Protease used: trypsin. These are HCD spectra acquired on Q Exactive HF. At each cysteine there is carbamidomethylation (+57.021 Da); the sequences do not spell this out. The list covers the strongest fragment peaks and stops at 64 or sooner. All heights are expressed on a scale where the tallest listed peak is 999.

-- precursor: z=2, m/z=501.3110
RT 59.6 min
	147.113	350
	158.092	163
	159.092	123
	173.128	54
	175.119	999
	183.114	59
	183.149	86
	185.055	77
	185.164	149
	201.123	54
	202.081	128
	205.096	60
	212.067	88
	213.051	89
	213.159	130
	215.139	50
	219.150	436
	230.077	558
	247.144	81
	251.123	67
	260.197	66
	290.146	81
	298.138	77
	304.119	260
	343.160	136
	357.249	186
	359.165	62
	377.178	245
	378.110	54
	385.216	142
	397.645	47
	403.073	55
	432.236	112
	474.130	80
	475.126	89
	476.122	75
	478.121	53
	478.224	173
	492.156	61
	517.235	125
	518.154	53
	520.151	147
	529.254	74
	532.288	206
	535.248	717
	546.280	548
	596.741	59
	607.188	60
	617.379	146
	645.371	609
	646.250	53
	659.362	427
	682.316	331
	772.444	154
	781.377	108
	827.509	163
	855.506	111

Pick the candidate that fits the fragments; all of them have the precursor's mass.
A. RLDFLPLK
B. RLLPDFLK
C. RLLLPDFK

A, peptide RLDFLPLK. How many b and y ions match? 7 for A, 3 for B and 2 for C.

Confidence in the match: 99%
Ions assigned:
- 645.371: b5+
- 147.113: y1+
- 532.288: b4+
- 357.249: y3+
- 827.509: y7-H2O+
- 617.379: a5+
- 385.216: b3+
- 855.506: b7+
- 260.197: y2+